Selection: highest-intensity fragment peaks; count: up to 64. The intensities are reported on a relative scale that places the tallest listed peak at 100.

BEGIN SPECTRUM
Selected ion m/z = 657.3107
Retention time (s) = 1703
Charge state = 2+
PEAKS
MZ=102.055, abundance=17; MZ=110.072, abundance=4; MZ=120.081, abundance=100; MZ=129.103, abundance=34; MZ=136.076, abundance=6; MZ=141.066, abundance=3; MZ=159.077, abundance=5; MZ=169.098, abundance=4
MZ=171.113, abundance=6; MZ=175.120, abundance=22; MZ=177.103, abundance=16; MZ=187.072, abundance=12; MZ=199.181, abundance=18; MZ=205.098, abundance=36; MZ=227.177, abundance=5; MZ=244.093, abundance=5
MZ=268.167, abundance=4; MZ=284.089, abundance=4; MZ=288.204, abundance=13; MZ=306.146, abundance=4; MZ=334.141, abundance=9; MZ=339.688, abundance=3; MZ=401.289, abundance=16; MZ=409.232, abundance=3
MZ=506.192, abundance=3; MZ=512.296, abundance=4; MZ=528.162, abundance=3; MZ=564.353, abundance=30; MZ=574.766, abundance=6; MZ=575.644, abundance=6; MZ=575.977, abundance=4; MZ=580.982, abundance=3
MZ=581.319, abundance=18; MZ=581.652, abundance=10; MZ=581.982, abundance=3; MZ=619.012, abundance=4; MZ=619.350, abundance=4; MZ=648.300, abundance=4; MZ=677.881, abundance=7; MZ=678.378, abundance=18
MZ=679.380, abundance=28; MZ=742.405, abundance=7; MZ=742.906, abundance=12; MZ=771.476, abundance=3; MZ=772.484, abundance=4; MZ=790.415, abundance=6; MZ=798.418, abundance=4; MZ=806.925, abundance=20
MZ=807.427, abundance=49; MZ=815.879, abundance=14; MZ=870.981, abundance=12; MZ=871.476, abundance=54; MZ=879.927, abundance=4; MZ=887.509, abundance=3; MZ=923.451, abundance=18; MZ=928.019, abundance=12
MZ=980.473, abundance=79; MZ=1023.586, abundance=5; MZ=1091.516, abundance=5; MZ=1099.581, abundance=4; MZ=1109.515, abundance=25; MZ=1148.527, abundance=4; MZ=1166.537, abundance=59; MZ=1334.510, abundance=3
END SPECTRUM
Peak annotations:
175.120 y1
288.204 y2
401.289 y3
564.353 y4
679.380 y5
923.451 y7
980.473 y8
1109.515 y9
1166.537 y10
205.098 b2
334.141 b3
506.192 b5
790.415 y6-H2O
1148.527 y10-H2O
574.766 y10-H2O^2
177.103 a2
306.146 a3
648.300 p-H2O^2
159.077 internal-GE-CO
187.072 internal-GE
199.181 internal-LI-CO
227.177 internal-LI
244.093 internal-GEG
102.055 Imm-E
120.081 Imm-F
136.076 Imm-Y
Candidate: FGEGDEDYLIR
Reliability: confident
Calculated mass: 1312.5935 Da; Precursor error: +10.1 ppm; Share of listed intensity explained: 60%; Backbone bonds with an ion: 10 of 10; From protein: Protein-export membrane protein SecF (secF, Q72B21); Organism: Nitratidesulfovibrio vulgaris

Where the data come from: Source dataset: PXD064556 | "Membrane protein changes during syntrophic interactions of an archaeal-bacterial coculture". Species listed for the study: Nitratidesulfovibrio vulgaris str. Hildenborough and Methanococcus maripaludis S2. Sample conditions: material: whole cells; medium: CCMA medium, anaerobic, 37 °C; time: stationary phase. enzyme=trypsin. Instrument and fragmentation method: Orbitrap Exploris 480, HCD.